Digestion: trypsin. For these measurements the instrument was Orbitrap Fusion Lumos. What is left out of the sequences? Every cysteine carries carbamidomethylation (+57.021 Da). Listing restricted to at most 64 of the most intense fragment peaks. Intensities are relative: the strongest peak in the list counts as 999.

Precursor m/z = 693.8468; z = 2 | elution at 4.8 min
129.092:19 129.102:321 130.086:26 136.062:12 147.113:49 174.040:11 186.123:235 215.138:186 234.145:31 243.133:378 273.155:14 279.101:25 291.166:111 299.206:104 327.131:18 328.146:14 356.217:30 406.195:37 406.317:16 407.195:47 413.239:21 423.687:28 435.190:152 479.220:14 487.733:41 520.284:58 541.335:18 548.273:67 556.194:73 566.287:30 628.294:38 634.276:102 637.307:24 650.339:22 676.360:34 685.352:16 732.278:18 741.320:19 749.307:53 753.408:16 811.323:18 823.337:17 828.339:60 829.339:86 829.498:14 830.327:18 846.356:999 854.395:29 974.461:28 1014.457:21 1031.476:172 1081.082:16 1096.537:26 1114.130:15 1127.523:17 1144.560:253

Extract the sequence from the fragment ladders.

Given a precursor m/z of 693.8468 and a charge of 2+, the neutral mass equals 1385.679 Da.

The y ladder begins at 19.018 (water plus a proton) and is read from the C-terminus:
y1 147.113: +128.095 = K
y2 234.145: +87.032 = S
y3 291.166: +57.021 = G
y4 406.195: +115.029 = D
y6 634.276: +228.081 = a gap (could be M + P, or N + N, in either order)
y7 749.307: +115.031 = D
y8 846.356: +97.049 = P
y9 974.461: +128.105 = K
y10 1031.476: +57.015 = G
y11 1144.560: +113.084 = L/I
Subtract the last y ion from the whole peptide (MH+): 242.13 = a gap (could be E + L/I, or K + N, in either order)

b series, read from the N-terminus, beginning at a proton (1.007):
b2 243.133: +242.126 = a gap (could be E + L/I, or K + N, in either order)
b3 356.217: +113.084 = L/I
b4 413.239: +57.022 = G
b5 541.335: +128.096 = K
b7 753.408: +212.073 = a gap (could be D + P, in either order)
b? 1096.537: +343.129 = a gap, not read here
Last b ion to whole peptide (MH+, less water): 272.14 = a gap, not read here

Putting the steps together: <gap 242.126>LGKPD<gap 228.081>DGSK. This is not a full sequence. L = Leu or Ile.

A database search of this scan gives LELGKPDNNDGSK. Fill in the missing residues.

The gap of 242.126 is LE, calculated 242.127.
The gap of 228.081 is NN, calculated 228.086.
Total: 1385.679 Da calculated, 1385.679 Da from the precursor.

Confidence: almost certain, 99%
Fragment matches: 129.102 y1-H2O | 130.086 y1-NH3 | 147.113 y1 | 186.123 GK internal | 215.138 a2 | 234.145 y2 | 243.133 b2 | 273.155 y3-H2O | 291.166 y3 | 299.206 LGK internal | 327.131 PDN internal | 356.217 b3 | 406.195 y4 | 413.239 b4 | 423.687 y8^2 | 479.220 y9-NH3^2 | 487.733 y9^2 | 541.335 b5 | 628.294 y12-H2O^2 | 634.276 y6 | 637.307 y12^2 | 732.278 y7-NH3 | 749.307 y7 | 753.408 b7 | 828.339 y8-H2O | 829.339 y8-NH3 | 846.356 y8 | 974.461 y9 | 1014.457 y10-NH3 | 1031.476 y10 | 1096.537 b10 | 1127.523 y11-NH3 | 1144.560 y11